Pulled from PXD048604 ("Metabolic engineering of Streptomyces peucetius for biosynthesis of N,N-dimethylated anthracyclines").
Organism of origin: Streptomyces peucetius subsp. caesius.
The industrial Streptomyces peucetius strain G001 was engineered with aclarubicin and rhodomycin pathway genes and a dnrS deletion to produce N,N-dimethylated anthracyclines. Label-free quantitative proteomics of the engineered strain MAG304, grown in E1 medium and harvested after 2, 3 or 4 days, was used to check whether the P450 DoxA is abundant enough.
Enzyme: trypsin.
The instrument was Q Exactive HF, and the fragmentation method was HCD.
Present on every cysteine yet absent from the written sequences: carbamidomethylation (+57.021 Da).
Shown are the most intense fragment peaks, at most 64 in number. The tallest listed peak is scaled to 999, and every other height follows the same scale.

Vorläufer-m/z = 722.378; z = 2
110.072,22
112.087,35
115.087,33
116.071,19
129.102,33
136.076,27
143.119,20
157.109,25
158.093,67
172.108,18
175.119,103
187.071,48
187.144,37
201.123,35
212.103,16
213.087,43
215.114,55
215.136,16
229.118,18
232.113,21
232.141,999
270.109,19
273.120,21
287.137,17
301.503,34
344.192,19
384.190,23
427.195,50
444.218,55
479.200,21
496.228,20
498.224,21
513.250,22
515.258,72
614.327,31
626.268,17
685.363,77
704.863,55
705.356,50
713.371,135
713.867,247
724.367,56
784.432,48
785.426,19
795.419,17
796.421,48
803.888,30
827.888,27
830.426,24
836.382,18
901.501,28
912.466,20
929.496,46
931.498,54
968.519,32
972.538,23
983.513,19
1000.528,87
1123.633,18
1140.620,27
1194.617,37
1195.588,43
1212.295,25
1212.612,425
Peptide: QGGNRFVAVAPDGR
Conf.: near certain
Modifications: none
Molecular formula: C61H98N22O19
Monoisotopic mass: 1442.7379 Da
Intensity explained: 74%
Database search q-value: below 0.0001
Measured neutral mass: 1442.741 Da
Peak assignments:
175.12 y1 +R
232.14 y2 +G
444.22 y4 +PD
515.26 y5 +A
614.33 y6 +V
685.36 y7 +A
784.43 y8 +V
931.50 y9 +F
513.25 b5
830.43 b8 +FVA
929.50 b9 +V
1000.53 b10 +A
1212.61 b12 +PD
157.11 y1-H2O
427.20 y4-NH3
496.23 b5-NH3
912.47 b9-NH3
983.51 b10-NH3
1195.59 b12-NH3
158.09 a2
215.11 a3
901.50 a9
972.54 a10
713.37 parent-H2O²⁺
713.87 parent-NH3²⁺
213.09 PD internal
270.11 PDG internal
112.09 imm R-NH3